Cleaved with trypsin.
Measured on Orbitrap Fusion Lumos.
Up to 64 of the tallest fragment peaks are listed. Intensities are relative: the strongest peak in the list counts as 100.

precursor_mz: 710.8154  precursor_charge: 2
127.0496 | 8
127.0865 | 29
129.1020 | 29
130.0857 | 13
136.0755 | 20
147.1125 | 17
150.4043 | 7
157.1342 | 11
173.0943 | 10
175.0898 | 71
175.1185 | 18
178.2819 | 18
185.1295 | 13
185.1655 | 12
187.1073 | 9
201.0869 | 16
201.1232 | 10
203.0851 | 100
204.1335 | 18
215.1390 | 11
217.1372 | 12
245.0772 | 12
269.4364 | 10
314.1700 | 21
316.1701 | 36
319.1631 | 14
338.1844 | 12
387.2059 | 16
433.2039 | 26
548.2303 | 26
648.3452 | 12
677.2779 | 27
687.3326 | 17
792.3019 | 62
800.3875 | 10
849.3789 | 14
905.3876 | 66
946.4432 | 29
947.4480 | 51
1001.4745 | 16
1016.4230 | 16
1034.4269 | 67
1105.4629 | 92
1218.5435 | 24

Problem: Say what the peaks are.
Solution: 147.1125 y1 +K, 204.1335 y2 +G, 319.1631 y3 +D, 433.2039 y4 +N, 548.2303 y5 +D, 677.2779 y6 +E, 792.3019 y7 +D, 905.3876 y8 +I, 1034.4269 y9 +E, 1105.4629 y10 +A, 1218.5435 y11 +I, 203.0851 b2 +AM, 316.1701 b3 +I, 387.2059 b4 +A, 129.1020 y1-H2O, 130.0857 y1-NH3, 187.1073 y2-NH3, 1016.4230 y9-H2O, 175.0898 a2, 157.1342 int(IA-CO), 185.1295 int(IA), 201.0869 int(AE), 245.0772 int(DE), 314.1700 int(IAE)

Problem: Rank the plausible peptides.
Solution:
1) AMIAEIDEDNDGK (confident, 99%)

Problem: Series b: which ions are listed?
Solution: b2, b3 and b4.

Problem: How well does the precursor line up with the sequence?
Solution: Referenced to the computed m/z of 710.8167, the error is -1.8 ppm.

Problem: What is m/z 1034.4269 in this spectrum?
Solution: At m/z 1034.4269: y9, corresponding to the last 9 residues (EIDEDNDGK), charge 1+.